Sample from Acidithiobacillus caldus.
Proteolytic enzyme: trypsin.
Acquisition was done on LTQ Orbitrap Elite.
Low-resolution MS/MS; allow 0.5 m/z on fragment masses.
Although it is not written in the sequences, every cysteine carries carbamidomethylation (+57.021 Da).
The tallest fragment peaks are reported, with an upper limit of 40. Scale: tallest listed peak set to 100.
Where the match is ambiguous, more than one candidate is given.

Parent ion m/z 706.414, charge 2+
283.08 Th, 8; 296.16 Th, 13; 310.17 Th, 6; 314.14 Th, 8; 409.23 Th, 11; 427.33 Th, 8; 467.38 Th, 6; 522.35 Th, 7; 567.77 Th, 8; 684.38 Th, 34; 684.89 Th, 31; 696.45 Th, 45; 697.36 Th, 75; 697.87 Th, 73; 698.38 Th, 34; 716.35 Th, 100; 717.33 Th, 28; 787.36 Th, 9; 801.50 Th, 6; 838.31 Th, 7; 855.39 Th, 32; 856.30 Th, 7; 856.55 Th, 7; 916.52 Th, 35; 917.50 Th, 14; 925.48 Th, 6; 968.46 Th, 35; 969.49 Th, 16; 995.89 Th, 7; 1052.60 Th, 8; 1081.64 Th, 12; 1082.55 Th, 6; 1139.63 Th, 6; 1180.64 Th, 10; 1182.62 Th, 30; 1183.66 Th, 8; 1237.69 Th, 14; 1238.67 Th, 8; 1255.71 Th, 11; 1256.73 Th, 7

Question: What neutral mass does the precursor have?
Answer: Computed: 1410.813 Da. Method: (m/z − 1.00728) × 2.

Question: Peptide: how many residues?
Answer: The peptide is 12 residues long.

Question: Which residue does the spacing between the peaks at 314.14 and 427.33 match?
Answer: A gap of 113.19 fits leucine or isoleucine (L/I), residue mass 113.08.

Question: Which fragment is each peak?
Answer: y6 at 716.35 | parent-H2O(2+) at 697.36 | b6 at 696.45 | y8-NH3 at 968.46 | y7-NH3 at 855.39 | y10-NH3 at 1182.62 | y6+i at 717.33 | y8-NH3+i at 969.49 | b11 at 1237.69 | b3-H2O at 296.16 | y9-NH3 at 1081.64 | b4-H2O at 409.23 | b10 at 1180.64 | y10-NH3+i at 1183.66 | b11+i at 1238.67 | b9 at 1052.60 | b3 at 314.14 | b4 at 427.33 | y7-NH3+i at 856.30 | b5-H2O at 522.35 | y9-NH3+i at 1082.55

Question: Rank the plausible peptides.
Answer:
1. VLTLLRPQMQGR - high

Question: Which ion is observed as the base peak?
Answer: The signal at m/z 716.35 corresponds to y6, namely the last 6 residues (PQMQGR), charge 1+.